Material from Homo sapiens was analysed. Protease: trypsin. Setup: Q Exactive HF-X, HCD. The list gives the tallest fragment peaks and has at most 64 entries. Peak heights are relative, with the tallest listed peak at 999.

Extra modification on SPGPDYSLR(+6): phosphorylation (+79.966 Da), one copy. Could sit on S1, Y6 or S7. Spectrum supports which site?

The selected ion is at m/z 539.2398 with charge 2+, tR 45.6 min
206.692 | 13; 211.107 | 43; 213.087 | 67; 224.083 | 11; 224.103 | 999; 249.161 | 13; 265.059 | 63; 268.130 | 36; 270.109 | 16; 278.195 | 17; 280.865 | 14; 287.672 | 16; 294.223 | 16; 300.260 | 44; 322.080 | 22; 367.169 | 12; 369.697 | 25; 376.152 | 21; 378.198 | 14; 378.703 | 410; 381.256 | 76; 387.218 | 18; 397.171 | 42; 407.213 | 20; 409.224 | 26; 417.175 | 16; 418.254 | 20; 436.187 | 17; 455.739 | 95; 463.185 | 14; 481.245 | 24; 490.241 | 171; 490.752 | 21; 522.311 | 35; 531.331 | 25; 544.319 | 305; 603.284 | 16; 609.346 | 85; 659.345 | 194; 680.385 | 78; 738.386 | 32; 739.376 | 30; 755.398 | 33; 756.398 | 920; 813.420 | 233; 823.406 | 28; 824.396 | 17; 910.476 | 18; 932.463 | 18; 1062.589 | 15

The peptide is S(ph)PGPDYSLR(+6), with the modification on S1. S1, not Y6, is consistent with y6++ at 378.703, y4+ at 544.319 and y6+ at 756.398. y6++ at 378.703, y4+ at 544.319 and y6+ at 756.398 can be explained by S1 but not by S7.

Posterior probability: 99%
Matched peaks:
213.087: internal-PD
224.103: b3-H3PO4+
265.059: b2+
270.109: internal-GPD
294.223: y2+
322.080: b3+
369.697: y6-H2O++
376.152: internal-PDY
378.703: y6++
381.256: y3+
407.213: y7++
436.187: b5-H3PO4+
455.739: y8++
463.185: internal-PDYS
544.319: y4+
659.345: y5+
738.386: y6-H2O+
739.376: y6-NH3+
756.398: y6+
813.420: y7+
910.476: y8+